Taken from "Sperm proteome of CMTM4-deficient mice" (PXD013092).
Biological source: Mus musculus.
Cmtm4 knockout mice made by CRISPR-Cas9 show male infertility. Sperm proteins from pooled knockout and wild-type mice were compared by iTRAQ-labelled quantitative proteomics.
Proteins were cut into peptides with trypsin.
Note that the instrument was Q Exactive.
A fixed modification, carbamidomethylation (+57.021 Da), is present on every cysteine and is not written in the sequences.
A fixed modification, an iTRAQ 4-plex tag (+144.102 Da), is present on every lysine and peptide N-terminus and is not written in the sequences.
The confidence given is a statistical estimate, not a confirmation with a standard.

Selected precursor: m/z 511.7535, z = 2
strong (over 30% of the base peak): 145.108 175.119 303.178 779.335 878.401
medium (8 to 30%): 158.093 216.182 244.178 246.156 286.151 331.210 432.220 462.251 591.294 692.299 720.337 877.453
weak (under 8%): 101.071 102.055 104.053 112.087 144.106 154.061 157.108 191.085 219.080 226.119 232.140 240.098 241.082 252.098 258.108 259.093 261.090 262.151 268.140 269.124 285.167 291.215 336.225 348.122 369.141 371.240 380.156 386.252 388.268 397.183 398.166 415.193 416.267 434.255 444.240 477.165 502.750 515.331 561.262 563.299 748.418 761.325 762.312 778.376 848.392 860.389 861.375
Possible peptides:
#1 VSMEEQR (confidence 99%)
Monoisotopic mass: 1021.4984 Da
Mass error: -5.8 ppm
Bonds covered: 6 of 6
Measured neutral mass: 1021.492 Da
Ions assigned: 175.119 is y1, 303.178 is y2, 432.220 is y3, 561.262 is y4, 692.299 is y5, 779.335 is y6, 244.178 is b1, 331.210 is b2, 462.251 is b3, 591.294 is b4, 720.337 is b5, 848.392 is b6, 157.108 is y1-H2O, 158.093 is y1-NH3, 285.167 is y2-H2O, 286.151 is y2-NH3, 415.193 is y3-NH3, 761.325 is y6-H2O, 762.312 is y6-NH3, 444.240 is b3-H2O, 216.182 is a1, 434.255 is a3, 563.299 is a4, 502.750 is parent-H2O++, 191.085 is internal SM-CO, 219.080 is internal SM, 240.098 is internal EQ-H2O, 241.082 is internal EE-H2O, 258.108 is internal EQ, 259.093 is internal EE, 261.090 is internal ME, 348.122 is internal SME, 477.165 is internal SMEE, 101.071 is Q immonium, 102.055 is E immonium, 104.053 is M immonium, 112.087 is R-NH3 immonium, 145.108 is intact tag